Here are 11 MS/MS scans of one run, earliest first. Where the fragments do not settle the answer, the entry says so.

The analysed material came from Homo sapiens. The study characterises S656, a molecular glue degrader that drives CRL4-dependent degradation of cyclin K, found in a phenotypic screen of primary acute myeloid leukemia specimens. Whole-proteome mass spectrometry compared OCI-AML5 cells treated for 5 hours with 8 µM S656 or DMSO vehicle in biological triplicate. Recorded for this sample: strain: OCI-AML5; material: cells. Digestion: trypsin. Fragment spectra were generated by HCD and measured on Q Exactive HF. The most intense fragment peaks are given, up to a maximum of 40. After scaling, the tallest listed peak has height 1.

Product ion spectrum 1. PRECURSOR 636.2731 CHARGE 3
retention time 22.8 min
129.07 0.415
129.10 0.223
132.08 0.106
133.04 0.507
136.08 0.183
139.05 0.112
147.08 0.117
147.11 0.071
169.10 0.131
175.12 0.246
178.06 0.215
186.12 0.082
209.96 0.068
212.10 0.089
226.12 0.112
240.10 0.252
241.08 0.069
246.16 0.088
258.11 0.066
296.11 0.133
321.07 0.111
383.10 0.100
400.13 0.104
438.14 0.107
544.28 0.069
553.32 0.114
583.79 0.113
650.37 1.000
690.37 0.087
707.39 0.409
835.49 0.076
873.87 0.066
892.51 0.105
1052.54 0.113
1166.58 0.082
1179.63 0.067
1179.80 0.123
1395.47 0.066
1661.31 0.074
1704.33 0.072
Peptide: EQC(+57.02)C(+57.02)YNC(+57.02)GKPGH(+57.02)LAR (medium, 75%)
Explained peaks: 133.04 imm C(cam), 707.39 y6, 240.10 b2-H2O, 175.12 y1, 136.08 imm Y, 553.32 y4, 583.79 y10^2, 1052.54 y9, 438.14 int C(+57.02)YN, 892.51 y8, 400.13 b3-H2O, 246.16 y2, 690.37 y6-NH3, 1166.58 y10, 835.49 y7, 241.08 b2-NH3, 258.11 b2

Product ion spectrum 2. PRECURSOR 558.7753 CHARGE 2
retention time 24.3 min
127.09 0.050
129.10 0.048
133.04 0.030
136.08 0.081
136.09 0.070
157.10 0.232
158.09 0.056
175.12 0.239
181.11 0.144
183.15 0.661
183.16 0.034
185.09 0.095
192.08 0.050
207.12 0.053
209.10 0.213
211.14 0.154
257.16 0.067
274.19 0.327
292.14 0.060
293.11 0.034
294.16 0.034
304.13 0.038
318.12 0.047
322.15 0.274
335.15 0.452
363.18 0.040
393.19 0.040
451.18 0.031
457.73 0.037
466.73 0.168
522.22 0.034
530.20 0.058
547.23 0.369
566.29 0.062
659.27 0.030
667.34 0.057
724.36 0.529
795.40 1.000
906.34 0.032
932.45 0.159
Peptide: (+26.02)-SAHAGTYEVR (fairly high, 85%)
Share of listed intensity explained: 63%
Bonds covered: 7 of 9
Explained peaks: 795.40 y7, 724.36 y6, 274.19 y2, 322.15 b3, 175.12 y1, 157.10 a2, 209.10 int AH, 466.73 y8^2, 932.45 y8, 181.11 int AH-CO, 185.09 b2, 136.08 imm Y, 257.16 y2-NH3, 566.29 y4, 667.34 y5, 158.09 y1-NH3, 393.19 b4, 457.73 y8-H2O^2, 293.11 int YE, 294.16 a3, 451.18 int GTYE

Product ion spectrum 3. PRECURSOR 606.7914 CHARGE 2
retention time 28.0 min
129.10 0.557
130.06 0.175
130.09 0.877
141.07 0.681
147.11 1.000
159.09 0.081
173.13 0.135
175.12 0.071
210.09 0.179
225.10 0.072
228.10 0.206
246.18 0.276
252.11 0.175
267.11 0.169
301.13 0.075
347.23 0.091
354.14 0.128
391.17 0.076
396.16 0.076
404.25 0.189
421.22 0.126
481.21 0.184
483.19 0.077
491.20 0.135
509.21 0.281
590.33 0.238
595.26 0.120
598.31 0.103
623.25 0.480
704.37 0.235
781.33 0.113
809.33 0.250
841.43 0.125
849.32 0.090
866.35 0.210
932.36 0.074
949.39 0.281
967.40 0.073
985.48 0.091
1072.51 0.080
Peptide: (+26.02)-GGSGSHNWGTVK (fairly high, 90%)
Share of listed intensity explained: 92%
Bonds covered: 9 of 11
Explained peaks: 147.11 y1, 130.09 y1-NH3, 141.07 b2, 129.10 y1-H2O, 623.25 b7, 509.21 b6, 949.39 b10-H2O, 246.18 y2, 809.33 b8, 590.33 y5, 704.37 y6, 866.35 b9, 228.10 b3, 404.25 y4, 481.21 a6, 210.09 b3-H2O, 252.11 int HN, 267.11 b4-H2O, 491.20 b6-H2O, 354.14 b5-H2O, 421.22 y7^2, 841.43 y7, 595.26 a7, 781.33 a8, 347.23 y3, 985.48 y9, 849.32 b9-NH3, 159.09 imm W, 1072.51 y10, 396.16 b8-H2O^2, 301.13 int NW, 967.40 b10, 225.10 int SH

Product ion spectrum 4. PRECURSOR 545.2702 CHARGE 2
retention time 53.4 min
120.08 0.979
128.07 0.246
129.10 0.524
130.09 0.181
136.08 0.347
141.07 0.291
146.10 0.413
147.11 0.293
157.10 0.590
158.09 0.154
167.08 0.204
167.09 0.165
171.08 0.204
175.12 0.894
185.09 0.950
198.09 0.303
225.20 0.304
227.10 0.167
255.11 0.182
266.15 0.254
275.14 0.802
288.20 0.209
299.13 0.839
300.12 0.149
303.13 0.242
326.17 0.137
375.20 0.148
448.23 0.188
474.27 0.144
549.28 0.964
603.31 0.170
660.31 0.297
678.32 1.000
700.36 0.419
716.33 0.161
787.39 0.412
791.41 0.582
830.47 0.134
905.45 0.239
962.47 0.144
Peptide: (+26.02)-TGNLETC(+57.02)LR (fairly high, 90%)
Share of listed intensity explained: 50%
Bonds covered: 8 of 8
Explained peaks: 678.32 y5, 549.28 y4, 185.09 b2, 175.12 y1, 299.13 b3, 157.10 a2, 791.41 y6, 660.31 y5-H2O, 128.07 b1, 905.45 y7, 288.20 y2, 167.08 b2-H2O, 448.23 y3, 158.09 y1-NH3, 962.47 y8

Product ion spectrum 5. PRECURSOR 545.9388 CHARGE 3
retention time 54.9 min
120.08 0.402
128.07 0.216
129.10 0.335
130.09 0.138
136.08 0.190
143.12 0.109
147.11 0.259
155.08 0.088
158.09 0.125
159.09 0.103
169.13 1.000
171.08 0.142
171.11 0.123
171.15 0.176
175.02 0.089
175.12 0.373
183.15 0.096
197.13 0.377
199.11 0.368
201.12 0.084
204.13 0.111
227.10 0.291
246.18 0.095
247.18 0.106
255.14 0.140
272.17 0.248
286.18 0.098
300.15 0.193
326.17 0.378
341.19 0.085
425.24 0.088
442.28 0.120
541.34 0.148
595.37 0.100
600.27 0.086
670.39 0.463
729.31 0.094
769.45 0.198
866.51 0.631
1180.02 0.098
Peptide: (+26.02)-AVEVQGPSLESGDHGK (fairly high, 85%)
Share of listed intensity explained: 34%
Bonds covered: 8 of 15
Explained peaks: 169.13 a2, 326.17 b3, 197.13 b2, 129.10 y1-H2O, 147.11 y1, 130.09 y1-NH3, 204.13 y2, 729.31 y7, 425.24 b4, 600.27 y6, 341.19 y3

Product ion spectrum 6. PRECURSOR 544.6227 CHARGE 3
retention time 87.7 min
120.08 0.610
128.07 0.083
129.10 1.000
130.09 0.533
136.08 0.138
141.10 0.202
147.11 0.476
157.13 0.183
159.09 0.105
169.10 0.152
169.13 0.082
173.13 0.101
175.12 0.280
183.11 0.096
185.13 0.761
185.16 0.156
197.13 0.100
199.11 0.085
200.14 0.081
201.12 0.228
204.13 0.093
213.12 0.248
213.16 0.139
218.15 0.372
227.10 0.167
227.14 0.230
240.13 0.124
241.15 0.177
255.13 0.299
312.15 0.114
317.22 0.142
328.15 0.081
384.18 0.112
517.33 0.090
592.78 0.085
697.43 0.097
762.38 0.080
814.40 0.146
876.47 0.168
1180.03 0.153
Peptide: (+26.02)-IDEKPETFESLVAK (low, 40%)
Explained peaks: 129.10 y1-H2O, 120.08 imm F, 130.09 y1-NH3, 147.11 y1, 218.15 y2, 255.13 b2, 227.14 a2, 201.12 y2-NH3, 317.22 y3, 384.18 b3, 517.33 y5, 592.78 b10-H2O^2, 328.15 int PET, 200.14 y2-H2O

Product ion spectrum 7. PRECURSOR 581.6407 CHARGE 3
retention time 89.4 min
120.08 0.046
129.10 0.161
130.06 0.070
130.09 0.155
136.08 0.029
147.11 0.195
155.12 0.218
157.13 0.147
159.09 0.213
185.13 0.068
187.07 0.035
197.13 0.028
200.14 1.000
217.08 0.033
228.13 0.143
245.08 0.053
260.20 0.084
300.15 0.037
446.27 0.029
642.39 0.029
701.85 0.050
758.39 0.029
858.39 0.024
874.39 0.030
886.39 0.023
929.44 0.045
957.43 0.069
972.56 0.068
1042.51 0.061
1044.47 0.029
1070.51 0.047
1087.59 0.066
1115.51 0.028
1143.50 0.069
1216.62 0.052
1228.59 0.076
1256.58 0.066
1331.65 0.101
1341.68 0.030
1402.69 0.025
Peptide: (+57.02)-GILADEDSSRPVWLK (medium, 70%)
Explained peaks: 200.14 a2, 159.09 imm W, 147.11 y1, 129.10 y1-H2O, 130.09 y1-NH3, 157.13 int LA-CO, 228.13 b2, 1331.65 y11, 260.20 y2, 185.13 int LA, 972.56 y8, 1087.59 y9, 245.08 int DE, 1216.62 y10, 701.85 y12^2, 300.15 int LAD, 187.07 int AD, 217.08 int DE-CO, 446.27 y3, 642.39 y5, 758.39 y13^2, 197.13 int PV, 1402.69 y12

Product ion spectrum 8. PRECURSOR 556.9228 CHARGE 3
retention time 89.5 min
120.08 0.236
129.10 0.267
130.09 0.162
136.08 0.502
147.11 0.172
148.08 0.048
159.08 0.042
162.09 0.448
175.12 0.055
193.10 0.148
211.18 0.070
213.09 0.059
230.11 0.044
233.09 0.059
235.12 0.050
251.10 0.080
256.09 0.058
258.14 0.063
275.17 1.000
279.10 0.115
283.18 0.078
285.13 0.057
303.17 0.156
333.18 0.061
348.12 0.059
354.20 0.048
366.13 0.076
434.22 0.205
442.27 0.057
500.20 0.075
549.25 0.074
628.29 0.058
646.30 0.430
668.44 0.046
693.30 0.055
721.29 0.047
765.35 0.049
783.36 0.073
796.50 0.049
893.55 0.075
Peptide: (+26.02)-YIYDSAFHPDTGEK (fairly high, 90%)
Share of listed intensity explained: 83%
Bonds covered: 7 of 13
Explained peaks: 275.17 a2, 136.08 imm Y, 162.09 a1, 646.30 y6, 129.10 y1-H2O, 120.08 imm F, 434.22 y4, 147.11 y1, 130.09 y1-NH3, 303.17 b2, 279.10 int YD, 251.10 int YD-CO, 366.13 int YDS, 500.20 int PDTGE, 549.25 y5, 783.36 y7, 258.14 y2-H2O, 333.18 y3, 348.12 int YDS-H2O, 213.09 int PD, 628.29 y6-H2O, 285.13 int FH, 235.12 int HP, 765.35 y7-H2O, 159.08 int SA

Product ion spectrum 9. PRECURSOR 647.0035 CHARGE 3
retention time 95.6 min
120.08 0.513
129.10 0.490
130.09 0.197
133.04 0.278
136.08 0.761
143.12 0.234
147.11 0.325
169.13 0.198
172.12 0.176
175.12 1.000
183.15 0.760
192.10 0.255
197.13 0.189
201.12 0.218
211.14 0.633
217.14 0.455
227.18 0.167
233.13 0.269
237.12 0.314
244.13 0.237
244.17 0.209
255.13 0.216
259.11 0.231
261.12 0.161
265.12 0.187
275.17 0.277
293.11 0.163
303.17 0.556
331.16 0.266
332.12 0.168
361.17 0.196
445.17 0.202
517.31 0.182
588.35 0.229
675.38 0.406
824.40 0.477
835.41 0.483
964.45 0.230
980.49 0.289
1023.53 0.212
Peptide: (+26.02)-LATYEEILGVPHASEQR (very low, 35%)
Explained peaks: 175.12 y1, 136.08 imm Y, 183.15 a2, 211.14 b2, 824.40 y7, 980.49 y9

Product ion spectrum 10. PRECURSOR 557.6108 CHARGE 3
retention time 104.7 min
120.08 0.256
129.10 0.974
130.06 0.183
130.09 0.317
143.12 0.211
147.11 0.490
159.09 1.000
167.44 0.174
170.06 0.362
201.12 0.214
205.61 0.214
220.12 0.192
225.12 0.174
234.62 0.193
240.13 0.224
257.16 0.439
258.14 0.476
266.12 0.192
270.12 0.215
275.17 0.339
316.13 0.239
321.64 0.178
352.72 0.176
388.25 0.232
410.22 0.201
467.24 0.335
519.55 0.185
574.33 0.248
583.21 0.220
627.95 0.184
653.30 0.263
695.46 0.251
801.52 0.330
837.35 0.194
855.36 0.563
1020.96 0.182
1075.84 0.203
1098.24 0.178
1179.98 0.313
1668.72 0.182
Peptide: (+26.02)-VFHGADSDIEWLQK (fairly high, 90%)
Share of listed intensity explained: 60%
Bonds covered: 8 of 13
Explained peaks: 159.09 imm W, 129.10 y1-H2O, 855.36 b8, 147.11 y1, 258.14 y2-NH3, 257.16 y2-H2O, 275.17 y2, 467.24 b4, 130.09 y1-NH3, 653.30 b6, 120.08 imm F, 574.33 y4, 316.13 int EW, 388.25 y3, 205.61 b3^2, 410.22 b3, 837.35 b8-H2O, 266.12 int HGA

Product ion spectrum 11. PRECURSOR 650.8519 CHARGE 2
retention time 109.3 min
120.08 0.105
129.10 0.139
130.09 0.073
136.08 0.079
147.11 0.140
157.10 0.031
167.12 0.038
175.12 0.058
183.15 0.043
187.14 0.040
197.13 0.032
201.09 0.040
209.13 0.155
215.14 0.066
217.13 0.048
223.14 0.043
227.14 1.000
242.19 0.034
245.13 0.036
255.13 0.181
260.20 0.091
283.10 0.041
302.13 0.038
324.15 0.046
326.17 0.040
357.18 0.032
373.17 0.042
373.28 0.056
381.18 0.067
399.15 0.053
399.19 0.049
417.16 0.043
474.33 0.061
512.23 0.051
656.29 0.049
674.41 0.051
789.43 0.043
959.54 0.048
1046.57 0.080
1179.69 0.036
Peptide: (+26.02)-DLSGLDAETLLK (fairly high, 85%)
Share of listed intensity explained: 73%
Bonds covered: 9 of 11
Explained peaks: 227.14 a2, 255.13 b2, 147.11 y1, 129.10 y1-H2O, 260.20 y2, 1046.57 y10, 130.09 y1-NH3, 381.18 b4-H2O, 215.14 int TL, 474.33 y4, 373.28 y3, 674.41 y6, 399.19 b4, 959.54 y9, 324.15 b3-H2O, 789.43 y7, 417.16 int DAET, 373.17 int SGLD, 201.09 int AE, 187.14 int TL-CO, 302.13 int AET, 242.19 y2-H2O, 357.18 int GLDA, 197.13 int TL-H2O